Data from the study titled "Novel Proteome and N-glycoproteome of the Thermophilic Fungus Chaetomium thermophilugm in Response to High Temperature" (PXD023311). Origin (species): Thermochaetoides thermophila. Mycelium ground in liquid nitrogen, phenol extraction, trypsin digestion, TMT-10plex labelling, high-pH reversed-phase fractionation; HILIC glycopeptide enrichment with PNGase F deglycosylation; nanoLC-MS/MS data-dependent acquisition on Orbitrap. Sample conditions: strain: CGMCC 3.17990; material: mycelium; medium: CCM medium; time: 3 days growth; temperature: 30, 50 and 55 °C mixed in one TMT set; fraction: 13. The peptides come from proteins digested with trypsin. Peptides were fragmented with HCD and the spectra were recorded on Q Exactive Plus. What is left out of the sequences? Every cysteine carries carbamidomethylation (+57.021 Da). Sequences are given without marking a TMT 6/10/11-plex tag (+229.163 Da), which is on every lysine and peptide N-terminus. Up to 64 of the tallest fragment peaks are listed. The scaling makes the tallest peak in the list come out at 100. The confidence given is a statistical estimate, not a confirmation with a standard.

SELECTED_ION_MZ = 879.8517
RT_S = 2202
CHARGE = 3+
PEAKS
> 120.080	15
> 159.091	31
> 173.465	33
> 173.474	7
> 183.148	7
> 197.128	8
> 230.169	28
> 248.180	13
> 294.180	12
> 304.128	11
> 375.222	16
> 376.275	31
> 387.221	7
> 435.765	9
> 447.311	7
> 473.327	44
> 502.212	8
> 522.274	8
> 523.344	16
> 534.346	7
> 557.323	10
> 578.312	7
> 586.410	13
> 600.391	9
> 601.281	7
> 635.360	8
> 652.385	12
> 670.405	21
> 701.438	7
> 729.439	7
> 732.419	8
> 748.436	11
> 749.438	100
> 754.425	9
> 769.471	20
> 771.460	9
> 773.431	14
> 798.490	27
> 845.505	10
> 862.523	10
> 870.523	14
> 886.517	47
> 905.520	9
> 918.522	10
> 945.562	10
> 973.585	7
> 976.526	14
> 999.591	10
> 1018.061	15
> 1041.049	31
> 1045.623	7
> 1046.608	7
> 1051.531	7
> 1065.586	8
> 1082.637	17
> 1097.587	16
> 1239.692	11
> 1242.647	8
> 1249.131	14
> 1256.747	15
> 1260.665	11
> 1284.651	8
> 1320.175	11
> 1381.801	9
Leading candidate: SGALNTIPVWLPLTFPDIPK
Certainty: 99%
Elemental formula: C121[13C]8H203N25[15N]2O31
Calculated mass: 2636.5347 Da
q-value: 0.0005
Species: Chaetomium thermophilum
Neutral mass: 2636.533 Da
Peak assignments: imm(F) (120.08); imm(W) (159.09); whole tag (230.17); y1 (376.28); y2 (473.33); y3 (586.41); y4 (701.44); b6 (773.43); y5 (798.49); b7 (886.52); y6 (945.56); y7 (1046.61); b9 (1082.64); y9 (1256.75); b11 (1381.80)